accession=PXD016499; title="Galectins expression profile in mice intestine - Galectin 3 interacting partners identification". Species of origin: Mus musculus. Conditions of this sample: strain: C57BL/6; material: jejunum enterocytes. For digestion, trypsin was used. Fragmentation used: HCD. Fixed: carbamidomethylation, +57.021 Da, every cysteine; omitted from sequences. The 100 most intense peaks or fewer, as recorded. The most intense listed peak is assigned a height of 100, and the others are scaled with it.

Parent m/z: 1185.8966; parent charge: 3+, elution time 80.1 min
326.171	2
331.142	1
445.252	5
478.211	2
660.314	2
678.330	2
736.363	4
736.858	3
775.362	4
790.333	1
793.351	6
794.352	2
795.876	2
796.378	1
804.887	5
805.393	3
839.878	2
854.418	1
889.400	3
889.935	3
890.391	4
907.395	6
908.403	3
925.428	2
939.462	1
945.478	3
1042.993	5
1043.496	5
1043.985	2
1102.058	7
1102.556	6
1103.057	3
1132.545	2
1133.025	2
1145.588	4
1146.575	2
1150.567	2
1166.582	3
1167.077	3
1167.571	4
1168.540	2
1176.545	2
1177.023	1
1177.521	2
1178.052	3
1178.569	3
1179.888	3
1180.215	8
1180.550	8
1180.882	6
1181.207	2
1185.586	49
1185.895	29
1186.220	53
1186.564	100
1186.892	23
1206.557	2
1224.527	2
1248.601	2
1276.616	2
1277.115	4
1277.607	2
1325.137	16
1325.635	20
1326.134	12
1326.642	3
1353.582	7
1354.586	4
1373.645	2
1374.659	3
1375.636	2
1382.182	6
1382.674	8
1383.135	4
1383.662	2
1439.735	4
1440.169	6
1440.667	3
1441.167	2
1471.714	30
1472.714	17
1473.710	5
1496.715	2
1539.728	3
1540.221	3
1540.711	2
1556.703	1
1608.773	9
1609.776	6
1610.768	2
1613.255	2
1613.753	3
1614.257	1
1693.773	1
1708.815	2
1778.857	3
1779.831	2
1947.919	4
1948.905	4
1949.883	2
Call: [+42.0106]-KCFSIDNPGYEPEVVAVHPGGDTVAVGGTDGNVR - 0.90
PTMs: acetylation on the N-terminus
Theoretical neutral mass: 3554.6736 Da
Precursor error: -1.6 ppm
From protein: WD repeat-containing protein 1 (Wdr1, O88342)
Location: 437-470
Precursor neutral mass: 3554.668 Da
Residues the ladder does not order: K1-C2, S4-I5, G9-Y10, P12-E13, G20-D22, T23-V24, A25-V26, G27-D30, G31-R34
Peak annotations: p³⁺+2i (1186.564) | p³⁺+i (1186.220) | y16 (1471.714) | p³⁺ (1185.895) | p³⁺+3i (1186.892) | y27²⁺+i (1325.635) | y16+i (1472.714) | y27²⁺ (1325.137) | y27²⁺+2i (1326.134) | y17 (1608.773) | p-NH3³⁺+i (1180.550) | y28²⁺+i (1382.674) | p-NH3³⁺ (1180.215) | y23²⁺ (1102.058) | b11 (1353.582) | y23²⁺+i (1102.556) | b7 (907.395) | y28²⁺ (1382.182) | p-NH3³⁺+2i (1180.882) | b6 (793.351) | y17+i (1609.776) | b18²⁺+i (1043.496) | y4 (445.252) | y17²⁺ (804.887) | y16+2i (1473.710) | b18²⁺ (1042.993) | y16²⁺ (736.363) | b11+i (1354.586) | y12 (1145.588) | y24²⁺+2i (1167.571) | b17 (1947.919) | y8 (775.362) | y26²⁺+i (1277.115) | y19²⁺ (889.935) | y27²⁺+3i (1326.642) | y23²⁺+2i (1103.057) | b7+i (908.403) | y17²⁺+i (805.393) | y15 (1374.659) | y32²⁺+i (1613.753) | y19 (1778.857) | y10 (945.478) | y31²⁺ (1539.728) | y31²⁺+i (1540.221) | b15²⁺ (889.400) | y24²⁺ (1166.582) | y24²⁺+i (1167.077) | p-H2O³⁺ (1179.888) | y26²⁺ (1276.616) | b6+i (794.352) | b5 (678.330) | y31²⁺+2i (1540.711) | b14²⁺ (839.878) | p-NH3³⁺+3i (1181.207) | b10 (1224.527) | b5-H2O (660.314) | y17-H2O²⁺ (795.876) | y26²⁺+2i (1277.607) | b3 (478.211) | internal-PEV (326.171) | y17+2i (1610.768) | y28-NH3²⁺ (1373.645) | y32²⁺ (1613.255) | y17-H2O²⁺+i (796.378) | y18²⁺ (854.418) | y32²⁺+2i (1614.257) | b13²⁺ (790.333) | y20²⁺ (939.462) | b2 (331.142)